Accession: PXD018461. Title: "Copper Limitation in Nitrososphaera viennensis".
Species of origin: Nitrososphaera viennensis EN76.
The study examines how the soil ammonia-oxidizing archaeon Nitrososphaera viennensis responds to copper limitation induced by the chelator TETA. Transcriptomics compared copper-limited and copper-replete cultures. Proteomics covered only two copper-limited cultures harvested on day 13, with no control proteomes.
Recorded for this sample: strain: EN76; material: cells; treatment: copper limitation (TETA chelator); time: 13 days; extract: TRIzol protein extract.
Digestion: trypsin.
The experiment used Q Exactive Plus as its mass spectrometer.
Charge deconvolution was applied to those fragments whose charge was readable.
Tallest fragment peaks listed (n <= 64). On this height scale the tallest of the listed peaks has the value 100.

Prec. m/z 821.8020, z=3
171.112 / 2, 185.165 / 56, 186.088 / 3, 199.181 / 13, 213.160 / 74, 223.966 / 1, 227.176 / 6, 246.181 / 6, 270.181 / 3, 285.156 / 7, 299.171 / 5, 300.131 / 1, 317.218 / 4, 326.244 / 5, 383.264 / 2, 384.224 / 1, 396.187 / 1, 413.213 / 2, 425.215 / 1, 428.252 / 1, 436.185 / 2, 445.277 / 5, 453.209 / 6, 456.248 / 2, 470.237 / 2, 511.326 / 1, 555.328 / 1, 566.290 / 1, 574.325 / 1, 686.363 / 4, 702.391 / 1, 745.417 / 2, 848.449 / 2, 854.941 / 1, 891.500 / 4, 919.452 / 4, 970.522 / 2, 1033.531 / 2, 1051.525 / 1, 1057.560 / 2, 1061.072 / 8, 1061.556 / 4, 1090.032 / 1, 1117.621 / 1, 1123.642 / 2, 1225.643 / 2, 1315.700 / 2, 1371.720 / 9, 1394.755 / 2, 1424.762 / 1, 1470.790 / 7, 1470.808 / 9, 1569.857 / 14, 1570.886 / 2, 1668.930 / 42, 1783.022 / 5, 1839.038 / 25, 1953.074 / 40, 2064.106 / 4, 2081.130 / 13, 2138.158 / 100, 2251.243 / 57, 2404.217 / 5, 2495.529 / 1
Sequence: VLIGQNGIVVVTGRSPEGIEQAVK
Confidence: 99%
Could also be: n/a
Formula: C108H187N31O34 | Calculated mass: 2462.3857 Da | Precursor mass error: -0.6 ppm | Cleavages seen: 16 of 23 | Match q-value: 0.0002 | Precursor neutral mass: 2462.384 Da
Labelled peaks:
171.112 / 2 (IG internal), 185.165 / 56 (a2), 186.088 / 3 (GQ internal), 199.181 / 13 (LI-CO internal), 213.160 / 74 (b2), 223.966 / 1 (?), 227.176 / 6 (LI internal), 246.181 / 6 (y2), 270.181 / 3 (GIV internal), 285.156 / 7 (NGI internal), 299.171 / 5 (IGQ internal), 300.131 / 1 (GQN internal), 317.218 / 4 (y3), 326.244 / 5 (b3), 383.264 / 2 (b4), 384.224 / 1 (NGIV internal), 396.187 / 1 (?), 413.213 / 2 (IGQN internal), 425.215 / 1 (?), 428.252 / 1 (y4-NH3), 436.185 / 2 (?), 445.277 / 5 (y4), 453.209 / 6 (?), 456.248 / 2 (?), 470.237 / 2 (RSPE internal), 511.326 / 1 (b5), 555.328 / 1 (?), 566.290 / 1 (?), 574.325 / 1 (y5), 686.363 / 4 (y13++), 702.391 / 1 (?), 745.417 / 2 (?), 848.449 / 2 (?), 854.941 / 1 (?), 891.500 / 4 (y17++), 919.452 / 4 (?), 970.522 / 2 (y9), 1033.531 / 2 (?), 1051.525 / 1 (?), 1057.560 / 2 (y10), 1061.072 / 8 (y21-NH3++), 1061.556 / 4 (?), 1090.032 / 1 (?), 1117.621 / 1 (y22-NH3++), 1123.642 / 2 (?), 1225.643 / 2 (?), 1315.700 / 2 (?), 1371.720 / 9 (y13), 1394.755 / 2 (?), 1424.762 / 1 (?), 1470.790 / 7 (y14), 1470.808 / 9 (?), 1569.857 / 14 (y15), 1570.886 / 2 (?), 1668.930 / 42 (y16), 1783.022 / 5 (?), 1839.038 / 25 (y18), 1953.074 / 40 (y19), 2064.106 / 4 (y20-NH3), 2081.130 / 13 (y20), 2138.158 / 100 (y21), 2251.243 / 57 (y22), 2404.217 / 5 (?), 2495.529 / 1 (?)